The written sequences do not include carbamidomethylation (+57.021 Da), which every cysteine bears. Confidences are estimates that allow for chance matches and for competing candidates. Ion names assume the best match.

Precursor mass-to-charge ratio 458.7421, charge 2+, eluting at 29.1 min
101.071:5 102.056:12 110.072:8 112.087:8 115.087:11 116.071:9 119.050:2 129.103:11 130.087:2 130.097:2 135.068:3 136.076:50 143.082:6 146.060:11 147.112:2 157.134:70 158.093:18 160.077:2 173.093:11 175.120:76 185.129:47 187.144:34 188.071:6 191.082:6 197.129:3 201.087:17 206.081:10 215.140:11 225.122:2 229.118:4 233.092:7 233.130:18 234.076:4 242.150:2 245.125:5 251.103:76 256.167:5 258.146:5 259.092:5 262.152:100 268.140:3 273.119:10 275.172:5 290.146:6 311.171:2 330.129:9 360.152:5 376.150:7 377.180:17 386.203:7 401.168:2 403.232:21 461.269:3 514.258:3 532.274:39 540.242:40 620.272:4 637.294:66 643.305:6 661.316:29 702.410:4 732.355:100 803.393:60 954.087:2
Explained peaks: 175.120 [y1]; 290.146 [y2]; 403.232 [y3]; 532.274 [y4]; 661.316 [y5]; 732.355 [y6]; 803.393 [y7]; 185.129 [b2]; 256.167 [b3]; 158.093 [y1-NH3]; 273.119 [y2-NH3]; 386.203 [y3-NH3]; 643.305 [y5-H2O]; 157.134 [a2]; 115.087 [int(AA-CO)]; 143.082 [int(AA)]; 173.093 [int(AE-CO)]; 201.087 [int(AE)]; 229.118 [int(LD)]; 259.092 [int(EE)]; 330.129 [int(AEE)]; 401.168 [int(AAEE)]; 102.056 [imm E]; 112.087 [imm R-NH3]
Best candidate: LAAEELDR (99%)
Modifications: none | Error: +3.8 ppm | Explained intensity: 51% | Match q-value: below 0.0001 | Protein: ABC transporter ATP-binding protein (FUT82_12190, A0A0B7GUL2) | Precursor neutral mass: 915.470 Da | Residues whose order the peaks leave open: none
Probable co-eluting peptide: DYPYDSR (2+, m/z 458.20): 262.152 [y2]; 376.150 [b3]; 377.180 [y3]; 540.242 [y4]; 637.294 [y5]

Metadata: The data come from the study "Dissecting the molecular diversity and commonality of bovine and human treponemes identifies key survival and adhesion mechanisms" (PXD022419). The digesting enzyme was trypsin. MS instrument: Q Exactive.